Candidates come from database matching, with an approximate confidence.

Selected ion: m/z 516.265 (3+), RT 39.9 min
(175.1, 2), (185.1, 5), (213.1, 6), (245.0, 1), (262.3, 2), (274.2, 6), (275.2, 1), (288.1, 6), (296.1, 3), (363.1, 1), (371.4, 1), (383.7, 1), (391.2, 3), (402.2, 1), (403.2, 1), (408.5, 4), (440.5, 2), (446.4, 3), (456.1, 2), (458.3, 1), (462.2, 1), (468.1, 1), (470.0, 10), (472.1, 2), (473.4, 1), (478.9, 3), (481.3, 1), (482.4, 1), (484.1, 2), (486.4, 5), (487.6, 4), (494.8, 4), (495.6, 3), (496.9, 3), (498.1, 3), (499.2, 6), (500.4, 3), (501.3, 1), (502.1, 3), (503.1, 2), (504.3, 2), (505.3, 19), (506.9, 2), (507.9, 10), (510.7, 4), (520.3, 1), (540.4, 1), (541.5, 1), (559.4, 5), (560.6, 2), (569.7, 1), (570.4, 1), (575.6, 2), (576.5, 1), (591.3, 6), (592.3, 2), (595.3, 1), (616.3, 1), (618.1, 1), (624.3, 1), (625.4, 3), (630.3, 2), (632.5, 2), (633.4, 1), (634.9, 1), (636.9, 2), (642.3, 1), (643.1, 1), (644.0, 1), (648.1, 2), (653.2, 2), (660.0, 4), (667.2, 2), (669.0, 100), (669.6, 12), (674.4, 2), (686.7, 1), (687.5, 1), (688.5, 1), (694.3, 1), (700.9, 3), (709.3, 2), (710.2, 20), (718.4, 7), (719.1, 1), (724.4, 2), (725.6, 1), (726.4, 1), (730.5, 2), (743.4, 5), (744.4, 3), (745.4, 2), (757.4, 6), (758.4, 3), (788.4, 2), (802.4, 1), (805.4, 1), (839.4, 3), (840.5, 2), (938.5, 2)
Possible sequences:
1. ELTRLEDVAEESR | very strong, 99%
Modified residues: none | Chemical formula: C63H107N19O26 | Matched intensity: 13% | Order not fixed by the main ion series: E1-V8, A9-E10, S12-R13
Fragment matches:
mz,ion
505.3,b9-H2O++
470.0,b8-H2O++
591.3,y5+
391.2,y3+
839.4,b7-H2O+
478.9,b8++
592.3,y5+ 13C
262.3,y2+
840.5,b7-H2O+ 13C

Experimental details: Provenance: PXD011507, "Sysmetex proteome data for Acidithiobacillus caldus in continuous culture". The sample was sourced from Acidithiobacillus caldus. Conditions of this sample: strain: DSM 8584; genome: GCF_000175575.2; setting: axenic continuous culture, 38 °C; medium: Mackintosh basal salt medium with 5 mM potassium tetrathionate, pH 2.0. Digest: trypsin. MS/MS on LTQ Orbitrap Elite, fragmentation by CID. Fragment tolerance: 0.5 m/z.